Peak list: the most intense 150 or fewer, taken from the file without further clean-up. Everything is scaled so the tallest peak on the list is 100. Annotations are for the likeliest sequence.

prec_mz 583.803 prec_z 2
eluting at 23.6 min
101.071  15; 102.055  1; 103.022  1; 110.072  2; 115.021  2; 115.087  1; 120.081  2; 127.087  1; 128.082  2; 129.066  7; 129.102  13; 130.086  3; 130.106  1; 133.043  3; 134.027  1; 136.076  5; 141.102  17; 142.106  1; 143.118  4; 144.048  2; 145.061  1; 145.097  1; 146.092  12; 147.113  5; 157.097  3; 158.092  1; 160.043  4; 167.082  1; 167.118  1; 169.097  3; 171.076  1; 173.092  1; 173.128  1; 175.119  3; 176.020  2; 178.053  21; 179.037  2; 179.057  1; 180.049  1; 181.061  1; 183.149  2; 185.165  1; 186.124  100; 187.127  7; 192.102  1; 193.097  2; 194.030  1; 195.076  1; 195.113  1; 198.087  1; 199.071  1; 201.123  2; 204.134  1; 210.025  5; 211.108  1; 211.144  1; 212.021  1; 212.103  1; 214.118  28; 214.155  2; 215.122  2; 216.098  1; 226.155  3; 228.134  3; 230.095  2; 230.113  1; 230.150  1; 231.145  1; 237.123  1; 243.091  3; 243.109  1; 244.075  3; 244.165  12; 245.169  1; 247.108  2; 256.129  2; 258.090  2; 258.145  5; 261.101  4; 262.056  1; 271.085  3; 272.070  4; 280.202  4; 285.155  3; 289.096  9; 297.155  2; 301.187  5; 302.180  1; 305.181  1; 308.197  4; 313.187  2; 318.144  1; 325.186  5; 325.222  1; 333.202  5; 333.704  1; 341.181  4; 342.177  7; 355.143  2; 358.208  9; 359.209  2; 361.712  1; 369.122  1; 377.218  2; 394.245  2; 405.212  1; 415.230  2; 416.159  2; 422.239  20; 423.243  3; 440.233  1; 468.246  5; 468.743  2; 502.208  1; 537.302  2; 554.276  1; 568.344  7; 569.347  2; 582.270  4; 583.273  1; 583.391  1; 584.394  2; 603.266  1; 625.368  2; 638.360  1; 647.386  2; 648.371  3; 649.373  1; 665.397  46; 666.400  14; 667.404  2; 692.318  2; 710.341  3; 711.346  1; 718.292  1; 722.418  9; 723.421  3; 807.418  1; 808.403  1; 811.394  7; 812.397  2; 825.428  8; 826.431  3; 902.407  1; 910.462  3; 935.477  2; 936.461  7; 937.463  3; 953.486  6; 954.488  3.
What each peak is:
ion	m/z
immonium Q	101.071
y1-H2O	129.102
y1-NH3	130.086
y1-H2O iso1	130.106
immonium C(cam)	133.043
y1	147.113
int(PP-CO)	167.118
int(PI-CO)	183.149
a2	186.124
a2 iso1	187.127
int(PP)	195.113
int(PI)	211.144
int(NP)	212.103
b2	214.118
b2 iso1	215.122
y2-H2O	226.155
int(VQ)	228.134
int(C(+57.02)P-CO)	230.095
y2	244.165
y2 iso1	245.169
int(C(+57.02)P)	258.090
int(QC(+57.02)-CO)	261.101
int(QC(+57.02))	289.096
int(PPI)	308.197
int(PIN)	325.186
y6++	333.202
y6++ iso1	333.704
y3-NH3	341.181
b3	342.177
int(C(+57.02)PP)	355.143
y3	358.208
y3 iso1	359.209
int(PPIN)	422.239
int(PPIN) iso1	423.243
b4	502.208
y5	568.344
y5 iso1	569.347
y6-NH3	648.371
y6-NH3 iso1	649.373
y6	665.397
y6 iso1	666.400
y6 iso2	667.404
y7-NH3	808.403
y7	825.428
y7 iso1	826.431
y8-NH3	936.461
y8-NH3 iso1	937.463
y8	953.486
y8 iso1	954.488
Match: (+57.02)-GVQC(+57.02)PPINPK
Chance of being right: 70%

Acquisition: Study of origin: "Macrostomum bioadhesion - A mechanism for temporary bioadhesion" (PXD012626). The sample derives from Macrostomum lignano. Recorded for this sample: strain: DV1; material: adhesive footprints. Proteins were subjected to digestion with trypsin. The mass spectrometer used was Q Exactive, with HCD as the fragmentation method.